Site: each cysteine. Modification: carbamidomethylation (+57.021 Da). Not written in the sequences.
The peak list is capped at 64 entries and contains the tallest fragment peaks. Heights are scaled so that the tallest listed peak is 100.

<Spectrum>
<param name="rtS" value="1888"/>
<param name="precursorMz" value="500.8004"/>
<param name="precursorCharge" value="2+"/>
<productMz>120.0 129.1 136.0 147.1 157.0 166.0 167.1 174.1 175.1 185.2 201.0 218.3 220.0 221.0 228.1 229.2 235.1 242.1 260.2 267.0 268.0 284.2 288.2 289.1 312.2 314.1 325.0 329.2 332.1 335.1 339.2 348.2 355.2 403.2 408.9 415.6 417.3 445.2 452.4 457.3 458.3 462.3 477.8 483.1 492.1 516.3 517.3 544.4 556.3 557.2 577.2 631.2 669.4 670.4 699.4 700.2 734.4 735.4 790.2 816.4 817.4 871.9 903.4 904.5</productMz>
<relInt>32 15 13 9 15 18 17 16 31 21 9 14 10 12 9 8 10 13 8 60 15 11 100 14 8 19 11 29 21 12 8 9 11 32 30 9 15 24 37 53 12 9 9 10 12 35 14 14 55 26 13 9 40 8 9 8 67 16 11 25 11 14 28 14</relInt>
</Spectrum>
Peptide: PSFLVKPGR
Reliability: 0.99
Not ruled out: n/a
Formula: C47H77N13O11
Mass error: -0.3 ppm
Intensity explained: 44%
Backbone bonds with an ion: 7 of 8
Protein: Titin (TTN, Q8WZ42)
Protein positions: 6257-6265
Observed mass: 999.586 Da
Residues whose order the peaks leave open: P7-G8
Peak assignments: 175.1 (y1 +R) | 329.2 (y3 +PG) | 457.3 (y4 +K) | 556.3 (y5 +V) | 669.4 (y6 +L) | 335.1 (y6++) | 816.4 (y7 +F) | 408.9 (y7++) | 903.4 (y8 +S) | 452.4 (y8++) | 185.2 (b2 +PS) | 332.1 (b3 +F) | 445.2 (b4 +L) | 544.4 (b5 +V) | 314.1 (b3-H2O) | 157.0 (a2 or y1-H2O) | 120.0 (imm F) | 458.3 (y4 M+1) | 557.2 (y5 M+1) | 670.4 (y6 M+1) | 817.4 (y7 M+1) | 904.5 (y8 M+1)

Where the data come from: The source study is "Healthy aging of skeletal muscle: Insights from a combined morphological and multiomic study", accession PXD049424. Organism(s): Homo sapiens. Experimental condition: material: skeletal muscle biopsy; clinical group: healthy (no neuromuscular disorder); extract: whole tissue protein lysate, tryptic digest. Digestion was done with trypsin. How were the spectra acquired? On Orbitrap Fusion Lumos, using HCD. Fragment masses are of low resolution, good to about 0.5 m/z.